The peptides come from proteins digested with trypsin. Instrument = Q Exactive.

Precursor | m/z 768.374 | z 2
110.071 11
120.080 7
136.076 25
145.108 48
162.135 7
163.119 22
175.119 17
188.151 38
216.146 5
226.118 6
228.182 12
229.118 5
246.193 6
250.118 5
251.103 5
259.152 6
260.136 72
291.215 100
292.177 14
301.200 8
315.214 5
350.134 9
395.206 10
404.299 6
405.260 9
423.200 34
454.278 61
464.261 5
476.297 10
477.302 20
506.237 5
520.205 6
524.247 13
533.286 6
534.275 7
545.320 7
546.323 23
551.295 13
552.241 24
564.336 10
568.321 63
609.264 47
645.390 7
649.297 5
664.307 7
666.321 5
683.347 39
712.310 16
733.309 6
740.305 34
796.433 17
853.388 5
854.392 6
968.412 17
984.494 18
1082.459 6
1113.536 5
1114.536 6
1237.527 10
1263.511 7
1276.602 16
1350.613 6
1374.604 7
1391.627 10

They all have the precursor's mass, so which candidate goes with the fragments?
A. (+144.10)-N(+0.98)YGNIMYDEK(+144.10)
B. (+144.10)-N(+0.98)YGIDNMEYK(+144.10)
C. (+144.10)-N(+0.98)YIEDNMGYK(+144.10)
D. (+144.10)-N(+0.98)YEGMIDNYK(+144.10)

It's D: (+144.10)-N(+0.98)YEGMIDNYK(+144.10). Matching b and y ions: 5 for A, 7 for B, 7 for C and 16 for D.

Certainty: high
Peak assignments:
  136.076 Imm-Y
  145.108 cleaved tag
  229.118 ID internal
  260.136 b1
  291.215 y1
  350.134 YEG internal
  395.206 a2
  423.200 b2
  454.278 y2
  524.247 a3
  551.295 y3-NH3
  552.241 b3
  568.321 y3
  609.264 b4
  666.321 y4-NH3
  683.347 y4
  712.310 a5
  740.305 b5
  796.433 y5
  853.388 b6
  968.412 b7
  984.494 y7
  1082.459 b8
  1113.536 y8
  1114.536 y8 13C
  1276.602 y9